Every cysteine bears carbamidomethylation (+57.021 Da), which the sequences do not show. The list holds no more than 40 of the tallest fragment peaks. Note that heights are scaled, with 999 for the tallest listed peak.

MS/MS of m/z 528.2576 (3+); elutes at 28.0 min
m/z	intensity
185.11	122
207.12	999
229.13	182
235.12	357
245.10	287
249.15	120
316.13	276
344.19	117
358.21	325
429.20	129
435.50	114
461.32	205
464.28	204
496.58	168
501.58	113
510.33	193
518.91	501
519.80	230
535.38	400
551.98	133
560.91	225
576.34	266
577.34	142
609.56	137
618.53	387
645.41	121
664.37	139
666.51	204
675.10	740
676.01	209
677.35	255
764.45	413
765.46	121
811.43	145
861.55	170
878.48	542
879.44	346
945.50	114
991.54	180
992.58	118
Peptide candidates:
- AYLDELNSTN[+0.9840]GKEK - near certain, 98%
Modifications: deamidation on N10
Theoretical neutral mass: 1581.7522 Da
Intensity explained: 56%
Backbone bonds with an ion: 9 of 13
Precursor neutral mass: 1581.751 Da
Order taken from the database: A1-Y2, G11-K14
Matched peaks: 207.12 [a2+], 675.10 [y12++], 878.48 [y8+], 764.45 [y7+], 618.53 [y11++], 235.12 [b2+], 879.44 [y8+ M+1], 576.34 [y5+], 677.35 [y6+], 560.91 [y10++], 461.32 [y4+], 991.54 [y9+], 496.58 [y9++], 609.56 [y11-H2O++], 551.98 [y10-H2O++], 765.46 [y7+ M+1], 645.41 [b12-H2O++], 992.58 [y9+ M+1]

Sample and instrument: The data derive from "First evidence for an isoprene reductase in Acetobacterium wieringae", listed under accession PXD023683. Sample conditions: organism: enrichment culture (Acetobacterium wieringae and Comamonas sp.); material: cells; medium: H2/bicarbonate minimal medium; treatment: isoprene; time: 10 days. Proteins were digested with trypsin. Acquired on Orbitrap Fusion Lumos with HCD. Expect fragment mass errors of up to 0.5 m/z.